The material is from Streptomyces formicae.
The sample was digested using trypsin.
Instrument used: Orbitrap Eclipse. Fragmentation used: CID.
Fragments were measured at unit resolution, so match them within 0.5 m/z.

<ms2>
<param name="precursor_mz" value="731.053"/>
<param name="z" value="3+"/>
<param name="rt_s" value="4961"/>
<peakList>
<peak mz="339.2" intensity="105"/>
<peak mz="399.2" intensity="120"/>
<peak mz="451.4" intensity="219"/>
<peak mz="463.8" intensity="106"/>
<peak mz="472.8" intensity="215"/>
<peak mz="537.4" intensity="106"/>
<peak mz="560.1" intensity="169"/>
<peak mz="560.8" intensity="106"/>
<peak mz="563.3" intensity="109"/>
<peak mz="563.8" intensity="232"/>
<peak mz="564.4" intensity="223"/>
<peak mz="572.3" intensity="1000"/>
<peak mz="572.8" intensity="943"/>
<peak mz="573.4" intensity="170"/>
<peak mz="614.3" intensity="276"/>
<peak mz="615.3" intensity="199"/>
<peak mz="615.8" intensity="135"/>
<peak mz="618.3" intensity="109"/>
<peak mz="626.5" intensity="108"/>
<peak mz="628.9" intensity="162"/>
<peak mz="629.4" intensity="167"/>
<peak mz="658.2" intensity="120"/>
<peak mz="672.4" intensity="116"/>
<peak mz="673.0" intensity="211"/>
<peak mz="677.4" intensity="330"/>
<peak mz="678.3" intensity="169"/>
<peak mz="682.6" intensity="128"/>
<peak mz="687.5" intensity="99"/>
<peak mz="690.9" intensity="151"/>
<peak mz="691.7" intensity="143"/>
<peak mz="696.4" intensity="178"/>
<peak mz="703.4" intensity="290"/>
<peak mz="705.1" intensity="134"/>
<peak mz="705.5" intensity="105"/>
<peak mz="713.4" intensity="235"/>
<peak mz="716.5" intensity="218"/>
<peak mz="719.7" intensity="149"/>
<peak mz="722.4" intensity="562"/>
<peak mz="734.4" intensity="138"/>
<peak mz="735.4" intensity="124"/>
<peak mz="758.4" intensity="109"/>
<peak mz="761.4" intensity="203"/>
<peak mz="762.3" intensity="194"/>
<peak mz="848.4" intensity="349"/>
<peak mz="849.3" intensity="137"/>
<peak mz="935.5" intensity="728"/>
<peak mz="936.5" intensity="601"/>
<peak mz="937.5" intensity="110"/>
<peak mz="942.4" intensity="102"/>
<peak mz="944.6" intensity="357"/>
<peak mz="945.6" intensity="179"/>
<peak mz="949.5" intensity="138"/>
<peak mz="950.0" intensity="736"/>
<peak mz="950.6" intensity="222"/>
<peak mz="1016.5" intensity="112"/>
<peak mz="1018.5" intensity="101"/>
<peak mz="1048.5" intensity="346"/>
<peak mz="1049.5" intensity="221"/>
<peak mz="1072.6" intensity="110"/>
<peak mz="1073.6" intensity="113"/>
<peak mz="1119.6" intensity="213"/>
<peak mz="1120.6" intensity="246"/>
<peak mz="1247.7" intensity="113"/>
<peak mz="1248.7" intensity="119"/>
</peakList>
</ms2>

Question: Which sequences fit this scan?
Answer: (tmtpro)-DGSLGPIQALSSFSQSHR
How sure: confident

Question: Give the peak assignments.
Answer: 399.2 (y3) | 564.4 (b3) | 572.3 (b9(2+)) | 614.3 (y5) | 629.4 (b10(2+)) | 677.4 (b4) | 678.3 (b4 iso1) | 734.4 (b5) | 761.4 (y6) | 848.4 (y7) | 849.3 (y7 iso1) | 935.5 (y8) | 944.6 (b7) | 945.6 (b7 iso1) | 1048.5 (y9) | 1049.5 (y9 iso1) | 1072.6 (b8) | 1119.6 (y10) | 1247.7 (y11)

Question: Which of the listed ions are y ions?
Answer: y3, y5, y6, y7, y8, y9, y10 and y11.

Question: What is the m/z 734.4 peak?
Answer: m/z 734.4 is identified as b5, representing the first 5 residues (DGSLG), charge 1+.

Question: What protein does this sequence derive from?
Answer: DUF5667 domain-containing protein (KY5_4535c, A0A291QDM1), residues 230 to 247.

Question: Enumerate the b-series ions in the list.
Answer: b3, b4, b5, b7, b8, b9 and b10.